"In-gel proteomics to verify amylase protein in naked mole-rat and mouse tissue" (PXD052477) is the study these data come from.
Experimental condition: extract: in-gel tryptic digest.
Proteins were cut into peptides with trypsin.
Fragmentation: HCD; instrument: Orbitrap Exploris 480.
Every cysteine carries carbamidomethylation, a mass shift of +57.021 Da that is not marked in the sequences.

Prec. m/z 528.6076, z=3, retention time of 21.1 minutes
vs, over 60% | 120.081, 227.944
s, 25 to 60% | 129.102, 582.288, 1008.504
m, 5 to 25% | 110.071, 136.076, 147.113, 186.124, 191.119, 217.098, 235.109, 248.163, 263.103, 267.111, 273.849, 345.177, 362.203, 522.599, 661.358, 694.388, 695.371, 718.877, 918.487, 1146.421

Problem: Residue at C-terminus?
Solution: Lysine, i.e. K.

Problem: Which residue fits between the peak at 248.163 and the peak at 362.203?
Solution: That is a gap of 114.040, so it matches asparagine (N) (residue mass 114.043).

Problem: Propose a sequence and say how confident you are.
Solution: FDGKKPDTLGYNTK (0.99)

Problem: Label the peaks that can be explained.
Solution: 120.081: imm(F), 129.102: y1-H2O, 136.076: imm(Y), 147.113: y1, 186.124: GK internal, 235.109: a2, 248.163: y2, 263.103: b2, 345.177: y3-NH3, 362.203: y3, 522.599: precursor-H2O 3+, 582.288: y5, 661.358: y12 2+, 695.371: y6, 718.877: y13 2+, 1008.504: y9